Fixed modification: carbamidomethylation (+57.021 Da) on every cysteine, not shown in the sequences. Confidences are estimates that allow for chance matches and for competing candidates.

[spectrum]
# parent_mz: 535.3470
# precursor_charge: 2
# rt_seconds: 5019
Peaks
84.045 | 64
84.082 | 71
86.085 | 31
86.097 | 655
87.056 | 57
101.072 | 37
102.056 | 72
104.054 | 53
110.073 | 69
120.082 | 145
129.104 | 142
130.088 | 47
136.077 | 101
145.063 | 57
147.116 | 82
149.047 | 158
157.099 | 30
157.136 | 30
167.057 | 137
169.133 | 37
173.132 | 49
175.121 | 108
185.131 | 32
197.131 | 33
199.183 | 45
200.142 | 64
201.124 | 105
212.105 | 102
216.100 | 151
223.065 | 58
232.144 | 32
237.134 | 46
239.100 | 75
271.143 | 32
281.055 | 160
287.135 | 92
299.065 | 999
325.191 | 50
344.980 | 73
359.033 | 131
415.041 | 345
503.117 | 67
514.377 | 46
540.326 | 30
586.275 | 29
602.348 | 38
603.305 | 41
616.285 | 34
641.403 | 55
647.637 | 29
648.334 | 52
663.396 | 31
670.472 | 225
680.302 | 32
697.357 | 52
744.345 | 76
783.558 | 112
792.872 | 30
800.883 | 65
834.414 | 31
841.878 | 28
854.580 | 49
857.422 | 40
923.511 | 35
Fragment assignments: 175.121 y1 +R; 514.377 y4 +LIL; 670.472 y6 +GV; 783.558 y7 +L; 854.580 y8 +A; 145.063 b2 +SG; 216.100 b3 +A; 287.135 b4 +A; 86.097 imm L/I
Leading candidate: SGAALGVLILR
How sure: 99%
Mods: none | Formula: C48H88N14O13 | Calculated mass: 1068.6655 Da | Error: +13.0 ppm | Matched intensity: 25% | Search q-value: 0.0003 | Protein: Serine/threonine-protein kinase 11-interacting protein (STK11IP, Q8N1F8) | Organism: Homo sapiens

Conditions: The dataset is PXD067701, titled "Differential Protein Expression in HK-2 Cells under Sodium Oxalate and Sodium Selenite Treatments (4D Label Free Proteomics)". Sample origin: Homo sapiens. Sample details: strain: HK-2; material: cells. The digestion used trypsin. For these measurements the instrument was Q Exactive and fragmentation was done by HCD.